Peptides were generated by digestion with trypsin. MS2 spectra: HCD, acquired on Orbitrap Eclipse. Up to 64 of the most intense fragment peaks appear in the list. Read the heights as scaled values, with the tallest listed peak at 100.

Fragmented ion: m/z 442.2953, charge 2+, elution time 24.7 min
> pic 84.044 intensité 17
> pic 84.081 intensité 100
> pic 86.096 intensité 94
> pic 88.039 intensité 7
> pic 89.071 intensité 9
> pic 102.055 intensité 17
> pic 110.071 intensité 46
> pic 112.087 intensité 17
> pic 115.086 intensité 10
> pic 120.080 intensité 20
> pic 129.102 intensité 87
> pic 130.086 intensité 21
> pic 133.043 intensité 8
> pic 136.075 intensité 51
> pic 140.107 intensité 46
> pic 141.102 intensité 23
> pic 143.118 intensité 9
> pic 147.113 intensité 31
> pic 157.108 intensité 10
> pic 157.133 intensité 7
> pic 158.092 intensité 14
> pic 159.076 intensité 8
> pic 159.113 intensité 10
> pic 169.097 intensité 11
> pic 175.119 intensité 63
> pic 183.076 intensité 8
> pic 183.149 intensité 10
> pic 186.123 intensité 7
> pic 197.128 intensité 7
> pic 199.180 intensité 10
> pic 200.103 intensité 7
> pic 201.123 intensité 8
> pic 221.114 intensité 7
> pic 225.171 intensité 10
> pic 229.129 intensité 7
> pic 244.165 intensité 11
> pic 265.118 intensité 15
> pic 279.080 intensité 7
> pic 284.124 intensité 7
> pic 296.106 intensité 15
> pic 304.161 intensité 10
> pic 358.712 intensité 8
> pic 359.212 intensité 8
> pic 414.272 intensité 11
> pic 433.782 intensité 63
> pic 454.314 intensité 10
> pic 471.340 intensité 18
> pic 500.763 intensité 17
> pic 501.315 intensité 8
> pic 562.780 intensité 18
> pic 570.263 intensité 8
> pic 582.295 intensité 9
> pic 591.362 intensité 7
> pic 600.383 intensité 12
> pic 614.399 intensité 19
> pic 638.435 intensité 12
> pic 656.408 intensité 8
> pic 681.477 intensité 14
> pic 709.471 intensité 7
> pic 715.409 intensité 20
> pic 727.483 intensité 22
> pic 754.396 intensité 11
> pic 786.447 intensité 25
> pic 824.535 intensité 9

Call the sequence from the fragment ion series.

For precursor m/z 442.2953 and charge 2+: neutral mass 882.576 Da.

From the C-terminus, the y series, with water plus one proton (19.018) as its origin:
y1 175.119: +156.101 = R
y(n) 501.315: +326.196 = a gap that this step does not resolve
y(n) 614.399: +113.084 = L/I
y(n) 727.483: +113.084 = L/I
What remains between the final y ion and the whole peptide (MH+)? 156.10 = R

Stepping through the b ions from the N-terminus, beginning from a proton (1.007):
b(n) 454.314: +453.307 = a gap that this step does not resolve
b(n) 638.435: +184.121 = a gap, perhaps A + L/I
b(n) 709.471: +71.036 = A
Last b -> MH+ - H2O (whole peptide): 156.10 = R

From b 454.314, y 501.315 and the neutral mass: 71.04 = A

That gives RLLA{184.121}AR; these steps do not settle the rest. I and L are not distinguished.

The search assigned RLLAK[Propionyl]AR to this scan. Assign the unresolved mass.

K[Propionyl] accounts for the 184.121 gap (calc. 184.121).
Calculated mass 882.576 Da; observed 882.576 Da.

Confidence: 0.90
Annotated peaks: 86.10 = Imm-L/I, 175.12 = y1, 433.78 = precursor-NH3(2+), 727.48 = y6, 614.40 = y5, 112.09 = Imm-R-NH3, 158.09 = y1-NH3, 681.48 = a6, 638.44 = b5, 157.11 = y1-H2O, 454.31 = b4, 501.32 = y4, 709.47 = b6, 229.13 = y2-NH3